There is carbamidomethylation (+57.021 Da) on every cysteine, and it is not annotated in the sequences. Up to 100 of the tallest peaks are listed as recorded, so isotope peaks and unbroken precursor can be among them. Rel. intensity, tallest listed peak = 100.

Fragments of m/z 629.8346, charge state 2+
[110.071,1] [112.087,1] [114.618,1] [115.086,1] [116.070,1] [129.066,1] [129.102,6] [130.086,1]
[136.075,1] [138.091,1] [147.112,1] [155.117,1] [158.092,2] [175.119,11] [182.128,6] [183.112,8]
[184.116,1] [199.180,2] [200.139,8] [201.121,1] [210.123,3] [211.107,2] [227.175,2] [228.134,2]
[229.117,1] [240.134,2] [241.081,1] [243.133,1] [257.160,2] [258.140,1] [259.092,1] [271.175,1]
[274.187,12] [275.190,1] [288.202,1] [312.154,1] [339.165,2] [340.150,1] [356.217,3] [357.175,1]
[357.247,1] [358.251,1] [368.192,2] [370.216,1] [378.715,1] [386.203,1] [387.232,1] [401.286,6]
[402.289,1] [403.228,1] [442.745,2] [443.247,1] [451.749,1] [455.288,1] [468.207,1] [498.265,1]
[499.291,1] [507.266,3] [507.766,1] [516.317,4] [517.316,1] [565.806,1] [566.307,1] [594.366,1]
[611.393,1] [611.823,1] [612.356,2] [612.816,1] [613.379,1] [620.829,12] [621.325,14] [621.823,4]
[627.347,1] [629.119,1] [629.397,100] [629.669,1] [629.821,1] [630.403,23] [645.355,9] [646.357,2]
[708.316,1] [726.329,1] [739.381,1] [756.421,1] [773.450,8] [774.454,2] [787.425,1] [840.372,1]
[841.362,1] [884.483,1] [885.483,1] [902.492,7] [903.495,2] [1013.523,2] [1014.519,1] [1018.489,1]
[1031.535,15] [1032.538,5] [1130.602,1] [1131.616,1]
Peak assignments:
ion	m/z
R-NH3 immonium	112.087
y1-NH3	158.092
y1	175.119
internal LL-CO	199.180
a2	200.139
internal VE-CO	201.121
b2-H2O	210.123
b2-NH3	211.107
internal LL	227.175
b2	228.134
internal VE	229.117
internal EE-H2O	241.081
internal EE	259.092
y2-NH3	271.175
y2	288.202
b3-H2O	339.165
b3-NH3	340.150
b3	357.175
y6-NH3^2	378.715
y6^2	387.232
y3	401.286
y3 isotope	402.289
y7-H2O^2	442.745
y7-H2O^2 isotope	443.247
y7^2	451.749
b4-H2O	468.207
y4-NH3	499.291
y8-H2O^2	507.266
y8-H2O^2 isotope	507.766
y4	516.317
y4 isotope	517.316
y9^2	565.806
y9^2 isotope	566.307
precursor-H2O^2	620.829
precursor-NH3^2	621.325
precursor-NH3^2 isotope	621.823
y5-H2O	627.347
y5	645.355
y5 isotope	646.357
b6-NH3	726.329
y6-NH3	756.421
y6	773.450
y6 isotope	774.454
b7-H2O	840.372
b7-NH3	841.362
y7-H2O	884.483
y7-H2O isotope	885.483
y7	902.492
y7 isotope	903.495
y8-H2O	1013.523
y8-H2O isotope	1014.519
y8	1031.535
y8 isotope	1032.538
y9	1130.602
Putative peptide: QVEEKEDLLR (confident)
Modified residues: none
Chemical formula: C53H91N15O20
Error: -1.5 ppm
Share of listed intensity explained: 45%
Cleavages seen: 9 of 9
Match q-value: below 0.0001
Protein: Swi5-dependent recombination DNA repair protein 1 homolog (Sfr1, Q8BP27)
Protein positions: 235-244
Species: Mus musculus
Measured neutral mass: 1257.655 Da
Order not shown by the fragments: none

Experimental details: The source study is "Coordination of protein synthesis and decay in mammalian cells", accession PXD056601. The sample under study is from Mus musculus. The enzyme used for digestion was trypsin. Mass spectrometer Orbitrap Exploris 480, fragmentation HCD.